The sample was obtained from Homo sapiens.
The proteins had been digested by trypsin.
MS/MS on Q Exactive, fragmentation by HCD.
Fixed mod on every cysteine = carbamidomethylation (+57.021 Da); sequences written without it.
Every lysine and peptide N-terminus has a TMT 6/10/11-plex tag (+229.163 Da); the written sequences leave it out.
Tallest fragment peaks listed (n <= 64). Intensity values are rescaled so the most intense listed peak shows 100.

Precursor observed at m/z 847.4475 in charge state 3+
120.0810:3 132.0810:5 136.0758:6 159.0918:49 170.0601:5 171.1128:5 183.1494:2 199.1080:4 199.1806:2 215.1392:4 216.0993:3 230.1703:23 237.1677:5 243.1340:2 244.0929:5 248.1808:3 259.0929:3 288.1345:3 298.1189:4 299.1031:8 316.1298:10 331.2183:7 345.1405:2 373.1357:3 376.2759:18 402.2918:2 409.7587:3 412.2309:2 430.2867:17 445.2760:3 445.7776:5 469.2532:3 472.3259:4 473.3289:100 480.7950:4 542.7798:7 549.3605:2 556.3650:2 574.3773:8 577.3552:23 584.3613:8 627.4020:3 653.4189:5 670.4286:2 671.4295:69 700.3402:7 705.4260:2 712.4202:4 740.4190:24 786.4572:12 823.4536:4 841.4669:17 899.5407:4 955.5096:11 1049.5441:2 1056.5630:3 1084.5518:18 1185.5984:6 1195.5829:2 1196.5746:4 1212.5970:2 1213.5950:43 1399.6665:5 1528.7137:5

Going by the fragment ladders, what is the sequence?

In neutral form, the 3+ precursor at m/z 847.4475 has a mass of 2539.321 Da.

y series | from C-terminus | start H2O + H+ (19.018):
y1 376.2759: +357.2581 = K(+229.16)
y2 473.3289: +97.0530 = P
y3 574.3773: +101.0484 = T
y4 671.4295: +97.0522 = P
y5 786.4572: +115.0277 = D
y6 899.5407: +113.0835 = L/I
Gap from the last y ion to MH+: 1640.79 = residues left unassigned

Start at 1.007 (a proton) and follow the b series from the N-terminus:
b1 331.2183: +330.2110 = T with the terminal +229.16
b2 430.2867: +99.0684 = V
b3 577.3552: +147.0685 = F
b4 740.4190: +163.0638 = Y
b5 841.4669: +101.0479 = T
b6 955.5096: +114.0427 = N
b7 1084.5518: +129.0422 = E
b8 1213.5950: +129.0432 = E
b9 1399.6665: +186.0715 = W
b10 1528.7137: +129.0472 = E

b 1528.7137 plus y 899.5407 differs from the neutral mass plus two protons by 113.08 = L/I

Sequence matched: TVFYTNEEWELLDPTPK (theoretical mass 2539.325 Da). Telling L from I takes more than these masses.

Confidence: confident, 99%
Interpreted peaks: {"120.0810": "Imm-F", "136.0758": "Imm-Y", "159.0918": "Imm-W", "171.1128": "int PT-CO", "199.1080": "int PT", "215.1392": "int EL-CO", "216.0993": "int TN", "230.1703": "cleaved tag", "237.1677": "y2^2", "243.1340": "int EL", "244.0929": "int NE", "259.0929": "int EE", "288.1345": "int EW-CO", "298.1189": "int EW-H2O", "316.1298": "int EW", "331.2183": "b1", "345.1405": "int TNE", "373.1357": "int NEE", "376.2759": "y1", "402.2918": "a2", "430.2867": "b2", "473.3289": "y2", "549.3605": "a3", "556.3650": "y3-H2O", "574.3773": "y3", "577.3552": "b3", "653.4189": "y4-H2O", "671.4295": "y4", "712.4202": "a4", "740.4190": "b4", "786.4572": "y5", "823.4536": "b5-H2O", "841.4669": "b5", "899.5407": "y6", "955.5096": "b6", "1056.5630": "a7", "1084.5518": "b7", "1185.5984": "a8", "1195.5829": "b8-H2O", "1196.5746": "b8-NH3", "1213.5950": "b8", "1399.6665": "b9", "1528.7137": "b10"}